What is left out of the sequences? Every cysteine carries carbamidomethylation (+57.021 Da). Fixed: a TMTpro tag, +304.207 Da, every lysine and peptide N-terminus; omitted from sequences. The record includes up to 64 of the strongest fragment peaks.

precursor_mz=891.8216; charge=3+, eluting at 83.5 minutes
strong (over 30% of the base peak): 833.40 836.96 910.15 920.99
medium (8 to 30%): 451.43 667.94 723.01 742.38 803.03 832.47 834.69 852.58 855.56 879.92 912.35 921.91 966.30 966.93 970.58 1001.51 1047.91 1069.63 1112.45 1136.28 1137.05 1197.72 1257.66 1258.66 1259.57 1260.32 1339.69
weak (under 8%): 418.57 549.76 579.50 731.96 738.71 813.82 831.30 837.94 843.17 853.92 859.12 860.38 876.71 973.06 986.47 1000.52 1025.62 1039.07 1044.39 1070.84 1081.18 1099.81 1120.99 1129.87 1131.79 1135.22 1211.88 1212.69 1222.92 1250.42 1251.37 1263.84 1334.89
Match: LGQS(fo)DPAPLQHQVDIYQK
How sure: good
Modifications: formylation on S4 | Chemical formula: C107[13C]14H191N27[15N]4O36 | Mass error: +0.4 ppm | Backbone bonds with an ion: 11 of 17 | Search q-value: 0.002 | Precursor neutral mass: 2672.443 Da
Fragment ions: 920.99 = y13(2+), 833.40 = b5, 910.15 = b14(2+), 836.96 = y11(2+), 1001.51 = b7, 803.03 = b12(2+), 1069.63 = y6, 1112.45 = b17(2+), 970.58 = y5, 855.56 = y4, 742.38 = y3, 966.93 = b15(2+), 852.58 = b13(2+), 1197.72 = y7, 451.43 = y1, 1339.69 = b10, 1047.91 = b16(2+), 723.01 = y9-H2O(2+), 667.94 = y8(2+), 1039.07 = b16-H2O(2+), 1334.89 = y8, 731.96 = y9(2+), 579.50 = y2

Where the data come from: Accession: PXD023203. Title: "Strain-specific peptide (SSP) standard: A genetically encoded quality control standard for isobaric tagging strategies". Organism: Mus musculus. The proteins had been digested by trypsin. Note that the data were acquired on Orbitrap Eclipse with CID fragmentation. Fragment m/z values are accurate only to about 0.5.